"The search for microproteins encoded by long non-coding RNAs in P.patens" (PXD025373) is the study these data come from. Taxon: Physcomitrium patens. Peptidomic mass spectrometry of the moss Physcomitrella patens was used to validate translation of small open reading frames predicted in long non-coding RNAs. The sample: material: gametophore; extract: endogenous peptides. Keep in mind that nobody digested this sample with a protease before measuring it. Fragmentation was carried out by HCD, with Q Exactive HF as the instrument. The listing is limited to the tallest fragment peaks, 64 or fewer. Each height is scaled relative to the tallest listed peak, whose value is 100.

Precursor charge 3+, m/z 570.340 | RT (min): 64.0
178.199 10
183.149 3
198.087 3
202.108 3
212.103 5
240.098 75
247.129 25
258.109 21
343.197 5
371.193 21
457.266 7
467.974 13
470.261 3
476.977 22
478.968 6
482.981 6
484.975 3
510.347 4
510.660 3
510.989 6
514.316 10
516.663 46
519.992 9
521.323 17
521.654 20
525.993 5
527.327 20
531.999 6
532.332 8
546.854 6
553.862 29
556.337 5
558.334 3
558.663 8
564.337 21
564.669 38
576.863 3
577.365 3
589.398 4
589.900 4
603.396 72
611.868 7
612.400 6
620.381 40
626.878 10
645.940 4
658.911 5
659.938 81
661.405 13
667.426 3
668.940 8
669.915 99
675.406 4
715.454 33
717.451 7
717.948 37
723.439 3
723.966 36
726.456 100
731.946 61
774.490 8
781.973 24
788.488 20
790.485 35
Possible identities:
1) [Acetyl]-SQLVSAARRLKPLLD | confident
Mods: acetylation on the N-terminus
Chemical formula: C75H133N23O22
Monoisotopic mass: 1707.9996 Da
Matched intensity: 57%
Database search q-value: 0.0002
Source protein: Protein groES (LOC112290075, A9T2E1)
Species: Physcomitrium patens
Observed mass: 1707.998 Da
Annotation: b2-H2O (240.098), y2 (247.129), b2 (258.109), a3 (343.197), b3 (371.193), y4 (457.266), b4 (470.261), y14³⁺ (527.327), precursor-H2O³⁺ (564.337), precursor-NH3³⁺ (564.669), y10²⁺ (576.863), y10²⁺ M+1 (577.365), y11-NH3²⁺ (611.868), y11²⁺ (620.381), b11²⁺ (626.878), y12-NH3²⁺ (661.405), y12²⁺ (669.915), b12²⁺ (675.406), y13-H2O²⁺ (717.451), y13-NH3²⁺ (717.948), b13-NH3²⁺ (723.439), y13²⁺ (726.456), b13²⁺ (731.946), y14-NH3²⁺ (781.973), b14²⁺ (788.488), y14²⁺ (790.485)